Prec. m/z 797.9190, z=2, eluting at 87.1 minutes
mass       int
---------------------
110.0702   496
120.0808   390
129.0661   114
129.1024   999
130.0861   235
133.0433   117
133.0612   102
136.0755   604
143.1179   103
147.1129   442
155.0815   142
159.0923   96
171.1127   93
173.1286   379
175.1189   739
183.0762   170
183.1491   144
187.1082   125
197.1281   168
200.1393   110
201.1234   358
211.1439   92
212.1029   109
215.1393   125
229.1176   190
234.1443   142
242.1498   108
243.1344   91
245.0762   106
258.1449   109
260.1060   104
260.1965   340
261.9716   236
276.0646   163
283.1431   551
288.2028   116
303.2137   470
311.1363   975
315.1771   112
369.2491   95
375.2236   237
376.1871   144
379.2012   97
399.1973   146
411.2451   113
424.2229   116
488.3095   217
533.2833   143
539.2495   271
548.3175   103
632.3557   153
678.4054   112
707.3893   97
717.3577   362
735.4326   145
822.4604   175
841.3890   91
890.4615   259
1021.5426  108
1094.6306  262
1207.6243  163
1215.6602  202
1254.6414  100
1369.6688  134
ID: KC(+57.02)VWSSSIAASLASK
Match confidence: probable, 90%
PTMs: carbamidomethylation on C2
Chemical formula: C69H115N19O22S
Precursor error: +3.1 ppm
Matched intensity: 16%
Bond coverage: 4 of 14
Source protein: Dihydropteridine reductase (G4VCD7)
Protein positions: 103-117
Protein's organism: Schistosoma mansoni
Neutral mass: 1593.823 Da
Peak identities:
  129.1024 y1-18
  130.0861 y1-17
  133.0433 imm. C(cam)
  147.1129 y1
  159.0923 imm. W
  234.1443 y2
  1021.5426 y11
  1207.6243 y12

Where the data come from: Organism: Schistosoma mansoni. Cleavage enzyme: trypsin.